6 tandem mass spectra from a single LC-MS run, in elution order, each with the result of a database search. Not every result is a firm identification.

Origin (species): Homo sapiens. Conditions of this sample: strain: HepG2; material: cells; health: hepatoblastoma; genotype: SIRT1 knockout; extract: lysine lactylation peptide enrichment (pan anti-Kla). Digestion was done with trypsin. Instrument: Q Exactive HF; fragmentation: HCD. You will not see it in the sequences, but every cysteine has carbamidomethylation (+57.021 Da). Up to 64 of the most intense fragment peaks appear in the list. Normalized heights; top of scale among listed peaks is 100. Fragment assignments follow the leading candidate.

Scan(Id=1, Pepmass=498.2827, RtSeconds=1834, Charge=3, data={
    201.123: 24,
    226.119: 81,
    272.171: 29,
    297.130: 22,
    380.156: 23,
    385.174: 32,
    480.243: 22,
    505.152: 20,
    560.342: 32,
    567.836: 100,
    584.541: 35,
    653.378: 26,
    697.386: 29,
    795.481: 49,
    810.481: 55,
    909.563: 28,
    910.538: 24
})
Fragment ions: {"b3-H2O": 226.119, "y4": 560.342, "y9(2+)": 567.836, "y11(2+)": 653.378, "y6": 810.481, "y7": 909.563}
Best match: VSGNPQVHIK(+72.02)NVK picked at isotope +1
Estimated confidence: weak
Neutral mass: 1491.826 Da (M+1 peak)

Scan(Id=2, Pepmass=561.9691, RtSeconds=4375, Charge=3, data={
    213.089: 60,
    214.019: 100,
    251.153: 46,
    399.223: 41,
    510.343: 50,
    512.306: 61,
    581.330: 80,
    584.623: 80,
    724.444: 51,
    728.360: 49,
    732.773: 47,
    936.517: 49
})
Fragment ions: {"internal PD": 213.089, "internal LH": 251.153, "b3": 399.223, "y4": 510.343, "b4": 512.306, "b5-H2O": 581.330, "y6": 724.444, "b6-H2O": 728.360, "y8": 936.517}
Best match: TPK(+72.02)ISM(+15.99)PDVDLHLK picked at isotope +2
Estimated confidence: weak
Neutral mass: 1682.885 Da (M+2 peak)

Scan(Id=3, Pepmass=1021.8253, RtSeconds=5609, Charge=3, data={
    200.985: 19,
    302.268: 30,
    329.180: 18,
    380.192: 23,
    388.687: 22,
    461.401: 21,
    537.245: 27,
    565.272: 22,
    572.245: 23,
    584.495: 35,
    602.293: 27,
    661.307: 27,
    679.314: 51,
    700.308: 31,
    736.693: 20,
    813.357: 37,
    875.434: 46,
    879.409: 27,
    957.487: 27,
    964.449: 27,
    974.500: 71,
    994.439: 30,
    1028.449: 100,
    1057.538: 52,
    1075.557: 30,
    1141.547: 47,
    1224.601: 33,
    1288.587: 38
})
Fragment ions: {"internal K(+72.02)Q": 329.180, "b3": 380.192, "b7(2+)": 388.687, "y4": 537.245, "b5": 565.272, "internal PCNK(+72.02)": 572.245, "b6-H2O": 661.307, "b6": 679.314, "y11-NH3(2+)": 700.308, "y6": 813.357, "b8": 875.434, "b15-NH3(2+)": 879.409, "b9-NH3": 957.487, "y8-CH4SO": 964.449, "b9": 974.500, "y15(2+)": 994.439, "y8": 1028.449, "b10-H2O": 1057.538, "b10": 1075.557, "y9": 1141.547, "y10-CH4SO": 1224.601, "y10": 1288.587}
Best match: ELHGQNPVVTPCNK(+72.02)QFLSQFEM(+15.99)QSR picked at isotope +1
Estimated confidence: strong
Chemical formula: C131H204N38O43S2; Theoretical neutral mass: 3061.4386 Da; Intensity explained: 84%; Bond coverage: 12 of 24; Protein: Cleavage and polyadenylation specificity factor subunit 6 (CPSF6, Q16630); Organism: Homo sapiens; Neutral mass: 3062.454 Da (M+1 peak)

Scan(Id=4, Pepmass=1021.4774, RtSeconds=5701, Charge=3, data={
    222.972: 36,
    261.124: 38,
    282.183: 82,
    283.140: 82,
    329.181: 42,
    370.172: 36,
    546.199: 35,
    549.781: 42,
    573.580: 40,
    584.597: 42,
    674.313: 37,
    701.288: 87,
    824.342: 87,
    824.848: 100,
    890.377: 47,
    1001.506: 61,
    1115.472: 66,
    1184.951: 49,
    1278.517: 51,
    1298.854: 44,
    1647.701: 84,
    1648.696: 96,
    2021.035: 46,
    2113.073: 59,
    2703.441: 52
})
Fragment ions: {"internal PGQ": 283.140, "internal PGQS": 370.172, "b9(2+)": 549.781, "y6": 701.288, "y15(2+)": 824.342, "y15(2+)+i": 824.848, "b8": 1001.506, "y10": 1115.472, "y11": 1278.517, "y15": 1647.701, "y15+i": 1648.696}
Best match: LNVCVSK(+72.02)QPAIMPGQSYGLEDGSCSYK picked at isotope +2
Estimated confidence: weak
Neutral mass: 3061.410 Da (M+2 peak)

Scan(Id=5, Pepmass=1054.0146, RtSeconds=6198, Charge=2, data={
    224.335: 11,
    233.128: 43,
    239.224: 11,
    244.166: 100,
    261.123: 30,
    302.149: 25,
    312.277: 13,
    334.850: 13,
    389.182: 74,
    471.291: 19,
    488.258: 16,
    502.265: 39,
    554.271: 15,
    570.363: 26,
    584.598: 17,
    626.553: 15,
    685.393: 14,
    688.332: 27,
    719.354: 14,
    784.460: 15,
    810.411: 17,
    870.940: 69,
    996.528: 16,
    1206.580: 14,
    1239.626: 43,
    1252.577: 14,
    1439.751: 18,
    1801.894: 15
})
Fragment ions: {"y2": 244.166, "internal PGF": 302.149, "y4": 471.291, "internal PGFK(+72.02)": 502.265, "y5": 570.363, "y6": 685.393, "internal PGFK(+72.02)GE": 688.332, "y7": 784.460, "y16(2+)": 870.940, "y9": 996.528, "y12": 1239.626, "y13": 1439.751}
Best match: FSMPGFK(+72.02)GEGPDVDVNLPK picked at isotope +1
Estimated confidence: strong
Chemical formula: C95H144N22O30S; Theoretical neutral mass: 2105.0139 Da; Intensity explained: 55%; Bond coverage: 9 of 18; Protein: Neuroblast differentiation-associated protein AHNAK (AHNAK, Q09666); Organism: Homo sapiens; Neutral mass: 2106.015 Da (M+1 peak)

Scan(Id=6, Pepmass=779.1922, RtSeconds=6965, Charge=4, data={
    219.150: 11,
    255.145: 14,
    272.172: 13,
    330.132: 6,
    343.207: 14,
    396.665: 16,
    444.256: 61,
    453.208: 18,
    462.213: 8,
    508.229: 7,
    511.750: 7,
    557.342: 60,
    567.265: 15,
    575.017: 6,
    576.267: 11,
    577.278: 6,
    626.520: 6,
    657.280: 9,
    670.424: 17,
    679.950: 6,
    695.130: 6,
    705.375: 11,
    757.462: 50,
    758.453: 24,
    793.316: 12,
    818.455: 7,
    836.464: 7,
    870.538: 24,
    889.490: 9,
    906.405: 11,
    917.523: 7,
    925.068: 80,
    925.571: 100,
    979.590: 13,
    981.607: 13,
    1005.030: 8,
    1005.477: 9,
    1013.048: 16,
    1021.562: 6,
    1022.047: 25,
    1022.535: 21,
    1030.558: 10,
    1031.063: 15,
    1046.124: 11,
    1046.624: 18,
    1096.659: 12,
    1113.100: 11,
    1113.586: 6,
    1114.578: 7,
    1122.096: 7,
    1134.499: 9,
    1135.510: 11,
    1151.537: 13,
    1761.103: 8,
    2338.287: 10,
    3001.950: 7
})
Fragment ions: {"y2-NH3": 255.145, "y2": 272.172, "y3": 343.207, "b7-H2O(2+)": 396.665, "y4": 444.256, "b8-H2O(2+)": 453.208, "b8(2+)": 462.213, "b9(2+)": 511.750, "y5": 557.342, "b10-H2O(2+)": 567.265, "b10(2+)": 576.267, "y6": 670.424, "y7": 757.462, "b7-NH3": 793.316, "y8": 870.538, "b8-NH3": 906.405, "y16(2+)": 925.068, "y16(2+)+i": 925.571, "y17(2+)": 981.607, "b9-NH3": 1005.477, "b18-H2O(2+)": 1013.048, "b18(2+)": 1022.047, "y18(2+)": 1046.124, "y18(2+)+i": 1046.624, "b19-H2O(2+)": 1113.100, "b19-NH3(2+)": 1113.586, "b19(2+)": 1122.096, "b10-NH3": 1134.499, "b10-NH3+i": 1135.510, "b10": 1151.537, "b20-H2O": 2338.287}
Best match: QATDHQELVEIPTRPLLTK(+72.02)LSLITAPR picked at isotope +1
Estimated confidence: weak
Neutral mass: 3112.740 Da (M+1 peak)